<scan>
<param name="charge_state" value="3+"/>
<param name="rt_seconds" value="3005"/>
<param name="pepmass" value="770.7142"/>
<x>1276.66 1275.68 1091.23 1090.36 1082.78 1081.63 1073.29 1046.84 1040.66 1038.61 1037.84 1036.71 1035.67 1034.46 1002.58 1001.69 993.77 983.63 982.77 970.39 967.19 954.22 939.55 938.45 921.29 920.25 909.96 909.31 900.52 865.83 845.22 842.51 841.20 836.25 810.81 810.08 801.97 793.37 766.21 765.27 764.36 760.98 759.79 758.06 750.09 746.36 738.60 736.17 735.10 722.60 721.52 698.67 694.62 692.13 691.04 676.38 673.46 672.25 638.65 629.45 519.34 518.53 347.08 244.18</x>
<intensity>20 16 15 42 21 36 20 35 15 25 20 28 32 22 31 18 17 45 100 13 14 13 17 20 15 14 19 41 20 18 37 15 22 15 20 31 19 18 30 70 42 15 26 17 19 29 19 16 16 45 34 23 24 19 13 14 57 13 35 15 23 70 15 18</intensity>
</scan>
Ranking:
1. MSQFQSLTHQSPPQQNVQPK (confident)
Calculated monoisotopic mass: 2309.1223 Da; Precursor error: -0.6 ppm; Bond coverage: 10 of 19; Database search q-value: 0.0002; Protein: Bromodomain-containing protein 4 (BRD4, O60885); Species: Homo sapiens; Neutral mass: 2309.121 Da; Cleavage: one end was not made by the enzyme
Fragment matches:
y2 244.18
y8 938.45
y9 1035.67
y9(2+) 518.53
y12(2+) 694.62
y15(2+) 845.22
y16(2+) 909.31
y17(2+) 982.77
y18(2+) 1046.84
y19(2+) 1090.36
b3 347.08
b11 1275.68
b11(2+) 638.65
b17(2+) 970.39
b18(2+) 1034.46
b11-H2O(2+) 629.45

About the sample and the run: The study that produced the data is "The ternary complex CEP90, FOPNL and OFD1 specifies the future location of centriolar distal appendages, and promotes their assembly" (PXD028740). The origin of the sample is Homo sapiens. Recorded for this sample: strain: HEK293 Flp-In T-REx; material: centrosome-nucleus complexes; extract: streptavidin pull-down (BioID). The digestion used trypsin. The measurements used Orbitrap Fusion as the mass spectrometer and CID for fragmentation. Fragments were measured at unit resolution, so match them within 0.5 m/z.